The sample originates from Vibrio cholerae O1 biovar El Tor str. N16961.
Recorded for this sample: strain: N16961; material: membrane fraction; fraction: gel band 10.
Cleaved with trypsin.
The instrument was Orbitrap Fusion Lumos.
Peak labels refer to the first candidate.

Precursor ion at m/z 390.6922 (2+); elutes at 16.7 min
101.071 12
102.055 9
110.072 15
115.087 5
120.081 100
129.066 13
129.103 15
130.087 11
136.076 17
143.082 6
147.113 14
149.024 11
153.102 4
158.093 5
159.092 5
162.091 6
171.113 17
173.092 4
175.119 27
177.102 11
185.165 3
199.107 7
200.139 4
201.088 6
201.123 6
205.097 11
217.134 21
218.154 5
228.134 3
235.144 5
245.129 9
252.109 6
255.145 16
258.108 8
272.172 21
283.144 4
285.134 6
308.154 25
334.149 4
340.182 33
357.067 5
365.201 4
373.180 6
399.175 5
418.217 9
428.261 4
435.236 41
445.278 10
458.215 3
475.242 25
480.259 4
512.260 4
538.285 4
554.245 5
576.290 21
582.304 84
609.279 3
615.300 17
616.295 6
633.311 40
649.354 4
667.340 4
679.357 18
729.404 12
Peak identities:
ion	m/z
imm(F)	120.081
y1-NH3	158.093
imm(W)	159.092
y1	175.119
a2	177.102
b2	205.097
y6-H2O²⁺	308.154
y3	418.217
y4-NH3	458.215
y4	475.242
y5	576.290
y6-H2O	615.300
y6	633.311
First choice: FGTGGWR
Conf.: 0.99
Next best: none in contention
Mods: none
Calculated mass: 779.3715 Da
Precursor mass error: -2.1 ppm
Cleavages seen: 5 of 6
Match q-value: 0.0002